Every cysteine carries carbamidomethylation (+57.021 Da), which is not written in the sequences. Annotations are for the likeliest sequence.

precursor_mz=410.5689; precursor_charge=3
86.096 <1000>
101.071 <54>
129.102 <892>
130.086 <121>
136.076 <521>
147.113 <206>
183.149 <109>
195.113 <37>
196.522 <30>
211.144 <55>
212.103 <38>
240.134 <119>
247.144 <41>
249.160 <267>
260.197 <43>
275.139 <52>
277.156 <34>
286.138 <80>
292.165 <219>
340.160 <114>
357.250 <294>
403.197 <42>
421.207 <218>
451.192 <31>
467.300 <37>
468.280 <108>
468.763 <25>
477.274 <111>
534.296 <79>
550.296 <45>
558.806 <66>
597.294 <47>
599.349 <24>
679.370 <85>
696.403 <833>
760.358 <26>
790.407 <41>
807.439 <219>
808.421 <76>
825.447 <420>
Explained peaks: 86.096 Imm-L/I, 129.102 y1-H2O, 696.403 y6, 136.076 Imm-Y, 825.447 y7, 357.250 y3, 249.160 a2, 807.439 y7-H2O, 292.165 int(YK), 421.207 int(YKE), 147.113 y1, 130.086 y1-NH3, 340.160 int(PNQ), 477.274 y8^2, 183.149 int(PI-CO), 468.280 y4-NH3, 534.296 b4, 808.421 y7-NH3, 558.806 y9^2, 211.144 int(PI), 101.071 Imm-Q, 550.296 y9-NH3^2, 260.197 y2, 403.197 int(YKE-H2O), 212.103 int(PN), 467.300 y4-H2O, 277.156 b2, 468.763 y8-NH3^2, 599.349 y5
Top hit: LYKEPNQPIK (confidence 0.99)
Chemical formula: C57H92N14O16; Theoretical neutral mass: 1228.6816 Da; Mass error: +2.7 ppm; Explained intensity: 91%; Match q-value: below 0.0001; Source protein: RNA polymerase II subunit A C-terminal domain phosphatase (SMACR_08633, A0A8S8ZGJ3); Taxon: Sordaria macrospora; Measured neutral mass: 1228.685 Da

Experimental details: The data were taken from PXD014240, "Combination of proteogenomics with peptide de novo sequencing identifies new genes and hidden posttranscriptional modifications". This one is from Sordaria macrospora. Recorded for this sample: strain: R19027 (wild type); genotype: wild type; genome: PRJNA391581; material: mycelium; time: 7 days; medium: BMM liquid medium; method: trypsin digestion, pH 8. The protein sample was treated with trypsin for digestion.